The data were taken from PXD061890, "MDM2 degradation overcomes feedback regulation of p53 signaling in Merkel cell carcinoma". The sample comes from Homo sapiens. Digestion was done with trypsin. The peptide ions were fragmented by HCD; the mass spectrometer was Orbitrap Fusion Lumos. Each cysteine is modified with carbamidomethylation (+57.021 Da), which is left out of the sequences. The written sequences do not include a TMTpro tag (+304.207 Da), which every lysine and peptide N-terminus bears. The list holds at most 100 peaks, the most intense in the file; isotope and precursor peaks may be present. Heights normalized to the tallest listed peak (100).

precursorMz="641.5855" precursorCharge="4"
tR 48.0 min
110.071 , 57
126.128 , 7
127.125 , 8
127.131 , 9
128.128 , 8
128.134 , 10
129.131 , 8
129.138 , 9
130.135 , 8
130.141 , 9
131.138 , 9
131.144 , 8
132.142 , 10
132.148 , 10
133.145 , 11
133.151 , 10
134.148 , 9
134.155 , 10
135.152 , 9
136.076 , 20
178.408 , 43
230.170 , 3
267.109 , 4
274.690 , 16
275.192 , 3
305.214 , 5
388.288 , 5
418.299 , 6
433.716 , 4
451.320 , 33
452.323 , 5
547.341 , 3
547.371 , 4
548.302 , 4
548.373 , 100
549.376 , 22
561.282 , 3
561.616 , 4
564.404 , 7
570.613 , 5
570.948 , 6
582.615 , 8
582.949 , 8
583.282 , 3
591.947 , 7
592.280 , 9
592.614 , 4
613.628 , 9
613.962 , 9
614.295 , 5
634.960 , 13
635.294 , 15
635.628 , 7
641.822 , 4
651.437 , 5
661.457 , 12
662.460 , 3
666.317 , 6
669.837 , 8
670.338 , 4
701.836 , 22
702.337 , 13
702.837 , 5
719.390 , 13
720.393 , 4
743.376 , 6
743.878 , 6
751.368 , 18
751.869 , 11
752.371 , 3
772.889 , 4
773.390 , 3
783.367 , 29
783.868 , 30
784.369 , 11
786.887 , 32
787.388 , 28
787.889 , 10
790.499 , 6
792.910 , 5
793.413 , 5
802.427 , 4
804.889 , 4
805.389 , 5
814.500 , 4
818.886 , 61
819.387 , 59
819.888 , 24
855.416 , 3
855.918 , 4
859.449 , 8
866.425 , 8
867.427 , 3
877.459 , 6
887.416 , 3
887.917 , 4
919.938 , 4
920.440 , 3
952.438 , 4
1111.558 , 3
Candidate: none found
Neutral mass: 2562.313 Da